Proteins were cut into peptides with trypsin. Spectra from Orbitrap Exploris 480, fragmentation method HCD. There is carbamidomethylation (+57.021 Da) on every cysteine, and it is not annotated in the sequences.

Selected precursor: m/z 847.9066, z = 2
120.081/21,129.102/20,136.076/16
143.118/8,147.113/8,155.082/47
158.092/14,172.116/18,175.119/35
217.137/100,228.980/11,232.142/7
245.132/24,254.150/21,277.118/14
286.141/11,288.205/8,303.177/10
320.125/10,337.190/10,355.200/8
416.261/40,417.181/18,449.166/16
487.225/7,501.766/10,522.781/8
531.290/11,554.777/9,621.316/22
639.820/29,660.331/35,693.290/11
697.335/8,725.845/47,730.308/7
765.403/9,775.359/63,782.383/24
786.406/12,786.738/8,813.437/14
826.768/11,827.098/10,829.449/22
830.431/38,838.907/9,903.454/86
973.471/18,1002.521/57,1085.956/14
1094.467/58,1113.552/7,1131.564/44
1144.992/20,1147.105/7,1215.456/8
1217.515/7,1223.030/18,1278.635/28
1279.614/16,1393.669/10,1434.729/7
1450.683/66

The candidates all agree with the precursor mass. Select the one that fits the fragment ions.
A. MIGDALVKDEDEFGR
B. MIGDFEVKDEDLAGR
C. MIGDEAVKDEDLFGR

Answer: B
Tally of matched b and y ions: 11 for A, 21 for B and 11 for C.

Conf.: secure
Annotation: immonium F 120.081, y1-NH3 158.092, y1 175.119, a2 217.137, y2 232.142, b2 245.132, internal-FE 277.118, internal-IGD 286.141, y3 303.177, internal-GDF 320.125, y4 416.261, b4 417.181, internal-GDFE 449.166, y9++ 501.766, y5 531.290, y11++ 639.820, y6 660.331, b6 693.290, y12++ 697.335, y13++ 725.845, y7 775.359, y14++ 782.383, precursor-H2O++ 838.907, y8 903.454, y9 1002.521, y10-H2O 1113.552, y10 1131.564, y11 1278.635, y12 1393.669, y13 1450.683